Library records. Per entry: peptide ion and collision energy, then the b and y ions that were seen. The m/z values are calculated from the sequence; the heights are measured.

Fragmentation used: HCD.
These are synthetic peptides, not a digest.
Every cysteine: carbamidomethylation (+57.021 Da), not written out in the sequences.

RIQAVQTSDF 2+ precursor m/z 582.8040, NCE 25
	166.0863 : 72 (y1)
	270.1924 : 5 (b2)
	281.1132 : 79 (y2)
	284.6819 : 8 (b5^2+)
	348.7112 : 13 (b6^2+)
	368.1452 : 15 (y3)
	398.2510 : 19 (b3)
	399.2350 : 21 (b7^2+)
	442.7511 : 2 (b8^2+)
	469.1929 : 20 (y4)
	469.2881 : 20 (b4)
	500.2645 : 5 (b9^2+)
	568.3566 : 100 (b5)
	597.2515 : 19 (y5)
	696.4152 : 76 (b6)
	797.4628 : 34 (b7)
	884.4948 : 50 (b8)
	895.4156 : 2 (y8)
	999.5218 : 50 (b9)

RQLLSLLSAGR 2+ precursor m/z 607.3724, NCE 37
	175.1190 : 89 (y1)
	232.1404 : 11 (y2)
	285.1670 : 14 (b2)
	299.6872 : 5 (b5^2+)
	303.1775 : 14 (y3)
	356.2292 : 3 (b6^2+)
	390.2096 : 22 (y4)
	398.2510 : 8 (b3)
	412.7713 : 5 (b7^2+)
	456.2873 : 5 (b8^2+)
	503.2936 : 22 (y5)
	511.3351 : 16 (b4)
	520.3166 : 8 (b10^2+)
	598.3671 : 100 (b5)
	616.3777 : 22 (y6)
	703.4097 : 51 (y7)
	711.4512 : 73 (b6)
	816.4938 : 46 (y8)
	824.5353 : 41 (b7)
	911.5673 : 27 (b8)
	929.5778 : 68 (y9)
	982.6044 : 16 (b9)
	1039.6259 : 35 (b10)
	1057.6365 : 89 (y10)

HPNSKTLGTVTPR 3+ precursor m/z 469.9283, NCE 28
	175.1190 : 10 (y1)
	235.1190 : 15 (b2)
	236.6475 : 2 (y4^2+)
	272.1717 : 13 (y2)
	333.1719 : 4 (b6^2+)
	373.2194 : 21 (y3)
	389.7140 : 11 (b7^2+)
	472.2878 : 25 (y4)
	530.3115 : 4 (y10^2+)
	564.2889 : 10 (b5)
	573.3355 : 22 (y5)
	587.3329 : 11 (y11^2+)
	630.3569 : 95 (y6)
	635.8593 : 100 (y12^2+)
	743.4410 : 19 (y7)
	844.4887 : 15 (y8)

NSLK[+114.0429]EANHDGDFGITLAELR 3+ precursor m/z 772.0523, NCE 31
	175.1190 : 12 (y1)
	202.0822 : 27 (b2)
	288.2030 : 24 (y2)
	315.1663 : 17 (b3)
	351.7109 : 2 (y6^2+)
	417.2456 : 8 (y3)
	488.2827 : 35 (y4)
	557.3042 : 6 (b4)
	562.2599 : 3 (b9^2+)
	601.3668 : 33 (y5)
	648.2842 : 12 (b11^2+)
	686.3468 : 5 (b5)
	702.4145 : 100 (y6)
	721.8184 : 4 (b12^2+)
	722.3650 : 20 (y13^2+)
	750.3291 : 14 (b13^2+)
	757.3839 : 6 (b6)
	779.3864 : 9 (y14^2+)
	806.8712 : 7 (b14^2+)
	814.9050 : 15 (y15^2+)
	815.4985 : 11 (y7)
	857.3950 : 2 (b15^2+)
	871.4268 : 10 (b7)
	872.5200 : 55 (y8)
	879.4263 : 44 (y16^2+)
	1000.4952 : 63 (y17^2+)
	1019.5884 : 25 (y9)
	1057.0372 : 26 (y18^2+)
	1100.5532 : 8 (y19^2+)
	1134.6154 : 7 (y10)
	1191.6368 : 19 (y11)
	1295.5610 : 2 (b11)
	1306.6637 : 15 (y12)
	1499.6510 : 3 (b13)